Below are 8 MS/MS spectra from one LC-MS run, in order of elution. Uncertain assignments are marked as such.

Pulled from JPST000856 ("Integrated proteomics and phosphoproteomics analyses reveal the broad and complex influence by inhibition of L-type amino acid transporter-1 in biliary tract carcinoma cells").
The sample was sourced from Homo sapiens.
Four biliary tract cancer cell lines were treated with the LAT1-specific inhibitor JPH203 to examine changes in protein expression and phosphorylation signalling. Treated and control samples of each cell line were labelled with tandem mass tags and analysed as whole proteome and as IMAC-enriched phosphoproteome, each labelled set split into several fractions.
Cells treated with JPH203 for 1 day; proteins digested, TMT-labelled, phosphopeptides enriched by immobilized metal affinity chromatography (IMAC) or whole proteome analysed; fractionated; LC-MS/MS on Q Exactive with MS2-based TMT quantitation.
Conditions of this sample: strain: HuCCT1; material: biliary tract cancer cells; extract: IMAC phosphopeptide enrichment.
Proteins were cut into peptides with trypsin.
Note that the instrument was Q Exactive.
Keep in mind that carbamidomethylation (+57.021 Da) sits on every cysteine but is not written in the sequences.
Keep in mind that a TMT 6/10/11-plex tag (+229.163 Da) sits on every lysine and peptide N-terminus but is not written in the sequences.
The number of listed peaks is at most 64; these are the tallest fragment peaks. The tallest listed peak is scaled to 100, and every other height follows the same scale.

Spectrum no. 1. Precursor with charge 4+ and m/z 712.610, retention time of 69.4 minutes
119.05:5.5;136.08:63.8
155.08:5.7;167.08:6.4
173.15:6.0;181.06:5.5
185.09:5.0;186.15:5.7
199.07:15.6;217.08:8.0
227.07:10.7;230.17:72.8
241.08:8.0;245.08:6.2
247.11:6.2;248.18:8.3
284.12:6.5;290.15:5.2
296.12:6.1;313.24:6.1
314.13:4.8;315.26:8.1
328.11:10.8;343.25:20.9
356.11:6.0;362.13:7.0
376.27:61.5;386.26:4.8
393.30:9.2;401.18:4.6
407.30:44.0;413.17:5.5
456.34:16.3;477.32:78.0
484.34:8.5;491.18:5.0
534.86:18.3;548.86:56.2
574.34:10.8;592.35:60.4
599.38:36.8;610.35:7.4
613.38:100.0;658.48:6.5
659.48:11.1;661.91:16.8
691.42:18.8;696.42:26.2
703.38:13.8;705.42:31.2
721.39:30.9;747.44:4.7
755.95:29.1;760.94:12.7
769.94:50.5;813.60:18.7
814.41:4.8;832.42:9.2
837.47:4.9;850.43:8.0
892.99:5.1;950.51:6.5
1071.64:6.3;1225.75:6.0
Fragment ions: y1 +K 376.27; y2 +T 477.32; y3 +D 592.35; y4 +E 721.39; y5 +E 850.43; b1 +L 343.25; b2 +L 456.34; b3 +K 813.60; b3^2+ 407.30; b5^2+ +PG 484.34; b6^2+ +E 548.86; b7 +E 1225.75; b7^2+ 613.38; b8^2+ +P 661.91; y3-H2O 574.34; y4-H2O 703.38; y5-H2O 832.42; b9-H3PO4^2+ 696.42; b10-H3PO4^2+ 760.94; b12-H3PO4^2+ 892.99; b13-H3PO4^2+ 950.51; a1 315.26; int PG 155.08; int TD-H2O 199.07; int TD 217.08; int DE-H2O 227.07; int DE 245.08; int PGE 284.12; int PGEE 413.17; immonium Y 136.08; intact tag 230.17
Interpretation: LLKPGEEPS(+79.97)EYTDEEDTK
Estimated confidence: 0.60
Could also be: LLKPGEEPSEYT(+79.97)DEEDTK - 0.35

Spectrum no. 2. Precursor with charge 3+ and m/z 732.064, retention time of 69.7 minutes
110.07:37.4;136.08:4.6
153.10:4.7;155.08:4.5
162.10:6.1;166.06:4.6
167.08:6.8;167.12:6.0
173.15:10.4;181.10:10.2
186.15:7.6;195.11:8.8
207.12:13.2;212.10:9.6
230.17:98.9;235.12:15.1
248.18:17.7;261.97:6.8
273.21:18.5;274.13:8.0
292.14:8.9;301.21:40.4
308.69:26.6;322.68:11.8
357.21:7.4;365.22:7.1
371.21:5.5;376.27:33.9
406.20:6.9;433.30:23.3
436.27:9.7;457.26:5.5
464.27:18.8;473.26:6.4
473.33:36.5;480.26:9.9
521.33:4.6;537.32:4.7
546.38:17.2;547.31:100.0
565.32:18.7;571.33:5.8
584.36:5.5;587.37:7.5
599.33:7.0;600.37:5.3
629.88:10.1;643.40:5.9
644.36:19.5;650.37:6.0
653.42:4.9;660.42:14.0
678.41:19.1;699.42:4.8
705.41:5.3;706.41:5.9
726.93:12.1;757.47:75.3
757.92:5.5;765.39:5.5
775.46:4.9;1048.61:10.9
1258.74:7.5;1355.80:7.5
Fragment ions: y1 +K 376.27; y2 +G 433.30; y3 +L 546.38; y4 +N 660.42; y5 +P 757.47; y8 +GPH 1048.61; y10 +PL 1258.74; y10^2+ 629.88; y11 +P 1355.80; y11^2+ 678.41; y12^2+ +P 726.93; y13^2+ +P 775.46; b1 +A 301.21; b2 +Y 464.27; y4-NH3 643.40; b3-H3PO4 547.31; b4-H3PO4 644.36; a1 273.21; a2 436.27; int GP 155.08; int PP-CO 167.12; int PP 195.11; int PH-CO 207.12; int PN 212.10; int PH 235.12; int GPH 292.14; int PPLG 365.22; int PPLGPH 599.33; immonium H 110.07; immonium Y 136.08; intact tag 230.17
Interpretation: AYT(+79.97)PPPPLGPHPNLGK
Estimated confidence: 0.99
Could also be: n/a

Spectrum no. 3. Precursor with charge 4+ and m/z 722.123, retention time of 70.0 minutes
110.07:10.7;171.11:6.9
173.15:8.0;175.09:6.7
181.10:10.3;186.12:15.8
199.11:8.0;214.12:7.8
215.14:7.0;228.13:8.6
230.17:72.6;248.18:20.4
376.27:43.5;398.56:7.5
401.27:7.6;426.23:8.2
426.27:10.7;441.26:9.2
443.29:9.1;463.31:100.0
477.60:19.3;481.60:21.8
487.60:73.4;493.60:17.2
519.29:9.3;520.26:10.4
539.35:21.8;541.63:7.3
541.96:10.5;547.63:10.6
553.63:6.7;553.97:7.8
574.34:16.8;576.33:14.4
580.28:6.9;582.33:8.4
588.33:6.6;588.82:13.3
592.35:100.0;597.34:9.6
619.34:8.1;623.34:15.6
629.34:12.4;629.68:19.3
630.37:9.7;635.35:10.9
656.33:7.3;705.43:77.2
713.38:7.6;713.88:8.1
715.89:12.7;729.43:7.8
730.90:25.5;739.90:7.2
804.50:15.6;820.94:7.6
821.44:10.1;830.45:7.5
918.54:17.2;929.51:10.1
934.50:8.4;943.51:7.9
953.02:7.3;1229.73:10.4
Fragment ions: y1 +K 376.27; y2 +S 463.31; y3 +E 592.35; y4 +L 705.43; y5 +V 804.50; y6 +N 918.54; y9 +PTI 1229.73; b2 +GR 443.29; b6^2+ 441.26; y3-H2O 574.34; b2-NH3 426.27; b3-NH3 539.35; b8-H3PO4^2+ 519.29; b9-H3PO4^2+ 597.34; int PT-CO 171.11; int PT-H2O 181.10; int NV-CO 186.12; int PT 199.11; int NV 214.12; int TI 215.14; int IN 228.13; int PTIN 426.23; intact tag 230.17
Interpretation: GRLPNNSS(+79.97)RPST(+79.97)PTINVLESK
Estimated confidence: 0.30
Could also be: GRLPNNS(+79.97)SRPST(+79.97)PTINVLESK - 0.20; GRLPNNSS(+79.97)RPSTPT(+79.97)INVLESK - 0.15; GRLPNNSS(+79.97)RPS(+79.97)TPTINVLESK - 0.10

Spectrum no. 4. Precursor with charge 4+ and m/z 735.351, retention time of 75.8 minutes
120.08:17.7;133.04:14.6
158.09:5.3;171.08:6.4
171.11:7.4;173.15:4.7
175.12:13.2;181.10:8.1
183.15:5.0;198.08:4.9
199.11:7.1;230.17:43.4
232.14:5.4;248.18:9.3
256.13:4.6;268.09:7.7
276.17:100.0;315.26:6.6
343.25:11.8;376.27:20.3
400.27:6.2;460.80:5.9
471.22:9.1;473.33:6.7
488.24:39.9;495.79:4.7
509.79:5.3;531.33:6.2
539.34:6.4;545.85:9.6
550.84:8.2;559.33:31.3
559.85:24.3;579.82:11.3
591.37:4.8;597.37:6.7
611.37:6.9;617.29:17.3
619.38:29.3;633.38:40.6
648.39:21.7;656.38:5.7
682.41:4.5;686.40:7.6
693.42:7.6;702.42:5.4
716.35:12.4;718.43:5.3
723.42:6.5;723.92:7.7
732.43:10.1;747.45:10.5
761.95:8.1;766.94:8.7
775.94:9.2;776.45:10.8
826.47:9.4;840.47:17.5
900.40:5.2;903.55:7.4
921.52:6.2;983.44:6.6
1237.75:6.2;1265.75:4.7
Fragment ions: y1 +R 175.12; y2 +T 276.17; y4 +PD 488.24; y5 +E 617.29; y6 +V 716.35; b1 +L 343.25; b2 +G 400.27; b7^2+ 460.80; b9^2+ +PT 559.85; b10 +F 1265.75; b10^2+ 633.38; b12^2+ +PT 732.43; b13^2+ +S 775.94; b14^2+ +E 840.47; y1-NH3 158.09; y4-NH3 471.22; y8-H3PO4 900.40; b5-NH3 693.42; b7-NH3 903.55; b9-H2O^2+ 550.84; b12-H2O^2+ 723.42; b13-H2O^2+ 766.94; a1 315.26; a10 1237.75; int PT-CO 171.11; int PT-H2O 181.10; int PT 199.11; immonium F 120.08; immonium C(cam) 133.04; intact tag 230.17; b12-H2O^2+ iso1 723.92; b13^2+ iso1 776.45
Interpretation: LGPGRPLPTFPTSECTS(+79.97)DVEPDTR
Estimated confidence: 0.90
Could also be: LGPGRPLPTFPTSECT(+79.97)SDVEPDTR - 0.10

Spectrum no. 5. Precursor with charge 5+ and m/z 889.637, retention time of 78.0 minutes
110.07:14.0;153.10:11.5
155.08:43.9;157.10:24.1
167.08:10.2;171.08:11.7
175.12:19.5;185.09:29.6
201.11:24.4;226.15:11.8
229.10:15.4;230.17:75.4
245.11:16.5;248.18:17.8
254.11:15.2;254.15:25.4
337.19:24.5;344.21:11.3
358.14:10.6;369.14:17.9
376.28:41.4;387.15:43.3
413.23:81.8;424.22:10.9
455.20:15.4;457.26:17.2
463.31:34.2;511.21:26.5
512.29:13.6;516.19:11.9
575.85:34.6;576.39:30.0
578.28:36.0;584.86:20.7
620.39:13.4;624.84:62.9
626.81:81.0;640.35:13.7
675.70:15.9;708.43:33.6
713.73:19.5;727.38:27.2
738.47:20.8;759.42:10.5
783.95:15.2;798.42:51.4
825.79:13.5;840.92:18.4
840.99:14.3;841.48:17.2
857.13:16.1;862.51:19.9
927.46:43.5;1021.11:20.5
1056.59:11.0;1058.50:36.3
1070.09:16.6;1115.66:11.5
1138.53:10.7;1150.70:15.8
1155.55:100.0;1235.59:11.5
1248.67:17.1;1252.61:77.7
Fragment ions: y1 +R 175.12; y4 +SHL 512.29; y5 +Q 640.35; y6 +S 727.38; y7 +A 798.42; y8 +E 927.46; y9 +M 1058.50; y10 +P 1155.55; y10^2+ 578.28; y11 +P 1252.61; y11^2+ 626.81; b1 +N 344.21; b2 +S(+79.97) 511.21; y10-NH3 1138.53; y11-NH3 1235.59; b2-H3PO4 413.23; b7-H3PO4 1248.67; b7-H3PO4^2+ 624.84; int PG 155.08; int GV 157.10; int SP-H2O 167.08; int SP 185.09; int PM-CO 201.11; int PM 229.10; int PGV 254.15; int PME 358.14; int PSSD 387.15; int EPPM 455.20; int PSSDE 516.19; immonium H 110.07; intact tag 230.17
Interpretation: NS(+79.97)PVTKT(+79.97)PPRDLPTIPGVTSPSSDEPPMEASQSHLR
Estimated confidence: 0.50
Could also be: NS(+79.97)PVT(+79.97)KTPPRDLPTIPGVTSPSSDEPPMEASQSHLR - 0.15; NS(+79.97)PVTKTPPRDLPTIPGVTS(+79.97)PSSDEPPMEASQSHLR - 0.10

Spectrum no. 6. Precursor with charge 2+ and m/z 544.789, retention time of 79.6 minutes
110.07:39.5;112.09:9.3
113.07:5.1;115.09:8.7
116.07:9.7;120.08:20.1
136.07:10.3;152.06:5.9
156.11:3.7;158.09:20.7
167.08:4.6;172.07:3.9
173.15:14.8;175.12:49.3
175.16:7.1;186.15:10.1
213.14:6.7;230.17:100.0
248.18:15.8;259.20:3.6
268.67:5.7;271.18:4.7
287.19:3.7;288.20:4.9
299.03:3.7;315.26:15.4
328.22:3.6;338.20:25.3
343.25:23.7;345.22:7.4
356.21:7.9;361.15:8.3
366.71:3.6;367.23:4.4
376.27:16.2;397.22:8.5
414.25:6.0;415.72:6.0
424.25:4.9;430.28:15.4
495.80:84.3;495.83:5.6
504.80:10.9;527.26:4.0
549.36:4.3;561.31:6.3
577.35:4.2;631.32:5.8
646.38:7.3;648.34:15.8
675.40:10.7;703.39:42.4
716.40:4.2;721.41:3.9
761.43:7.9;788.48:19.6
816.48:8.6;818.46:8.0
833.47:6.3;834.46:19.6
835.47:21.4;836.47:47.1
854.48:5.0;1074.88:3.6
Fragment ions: y1 +R 175.12; y2 +L 288.20; y3 +G 345.22; b1 +L 343.25; b2 +S 430.28; b3 +F 577.35; y1-NH3 158.09; y2-NH3 271.18; y4-H3PO4 414.25; y5-H3PO4 561.31; y6-H3PO4 648.34; b4-H3PO4 646.38; b5-H3PO4 703.39; b6-H3PO4 816.48; a1 315.26; a3 549.36; parent-H3PO4^2+ 495.80; immonium R-NH3 112.09; immonium F 120.08; intact tag 230.17
Interpretation: LSFS(+79.97)GLR
Estimated confidence: 0.99
Could also be: n/a

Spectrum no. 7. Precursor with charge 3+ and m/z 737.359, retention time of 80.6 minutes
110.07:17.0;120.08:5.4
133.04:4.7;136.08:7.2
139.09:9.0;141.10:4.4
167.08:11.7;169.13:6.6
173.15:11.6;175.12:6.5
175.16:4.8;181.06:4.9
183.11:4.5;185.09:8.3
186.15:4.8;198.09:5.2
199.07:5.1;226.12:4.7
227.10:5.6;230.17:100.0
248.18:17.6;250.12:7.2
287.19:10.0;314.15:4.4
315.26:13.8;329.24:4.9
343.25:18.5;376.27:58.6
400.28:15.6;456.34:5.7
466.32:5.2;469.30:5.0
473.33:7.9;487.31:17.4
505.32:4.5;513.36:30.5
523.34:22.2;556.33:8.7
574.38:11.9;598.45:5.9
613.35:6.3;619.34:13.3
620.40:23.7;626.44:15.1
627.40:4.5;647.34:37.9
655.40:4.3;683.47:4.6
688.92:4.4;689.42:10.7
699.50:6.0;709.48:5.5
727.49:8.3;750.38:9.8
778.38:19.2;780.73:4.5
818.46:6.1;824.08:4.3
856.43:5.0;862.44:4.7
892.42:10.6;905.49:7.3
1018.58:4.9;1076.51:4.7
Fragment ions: y1 +K 376.27; y2 +F 523.34; y3 +P 620.40; b1 +G 287.19; b2 +I 400.28; b3 +S 487.31; b4 +C 647.34; b5 +M 778.38; b6 +N 892.42; y4-H3PO4 689.42; y5-H3PO4 818.46; y6-H3PO4 905.49; y7-H3PO4 1018.58; b3-H2O 469.30; b8-H2O 1076.51; a4 619.34; a5 750.38; immonium F 120.08; immonium C(cam) 133.04; intact tag 230.17
Interpretation: GISCMNTTLSES(+79.97)PFK
Estimated confidence: 0.95
Could also be: n/a

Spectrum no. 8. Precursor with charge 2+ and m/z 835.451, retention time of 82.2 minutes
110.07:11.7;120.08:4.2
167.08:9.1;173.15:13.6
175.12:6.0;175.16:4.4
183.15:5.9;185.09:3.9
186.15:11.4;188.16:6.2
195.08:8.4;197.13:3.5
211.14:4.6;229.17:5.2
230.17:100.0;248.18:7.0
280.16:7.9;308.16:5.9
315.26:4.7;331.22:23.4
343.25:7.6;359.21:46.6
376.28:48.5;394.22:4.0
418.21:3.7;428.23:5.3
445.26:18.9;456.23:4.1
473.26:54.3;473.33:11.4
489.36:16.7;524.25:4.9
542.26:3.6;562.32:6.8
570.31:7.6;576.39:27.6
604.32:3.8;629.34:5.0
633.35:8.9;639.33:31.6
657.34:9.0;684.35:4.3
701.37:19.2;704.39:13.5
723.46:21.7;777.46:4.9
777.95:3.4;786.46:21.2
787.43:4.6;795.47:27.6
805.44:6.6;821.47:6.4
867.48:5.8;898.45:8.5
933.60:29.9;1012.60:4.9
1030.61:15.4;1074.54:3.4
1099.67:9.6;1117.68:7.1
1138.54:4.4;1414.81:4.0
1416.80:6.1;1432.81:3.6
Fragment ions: y1 +K 376.28; y2 +I 489.36; y3 +S 576.39; y4 +F 723.46; y6 +PL 933.60; b1 +E 359.21; b2 +N 473.26; b3 +P 570.31; y8-H3PO4 1099.67; b2-NH3 456.23; b4-H3PO4 639.33; a1 331.22; a2 445.26; parent-H3PO4^2+ 786.46; int PL-CO 183.15; int PL 211.14; immonium F 120.08; intact tag 230.17
Interpretation: ENPS(+79.97)PLFSIK
Estimated confidence: 0.99
Could also be: n/a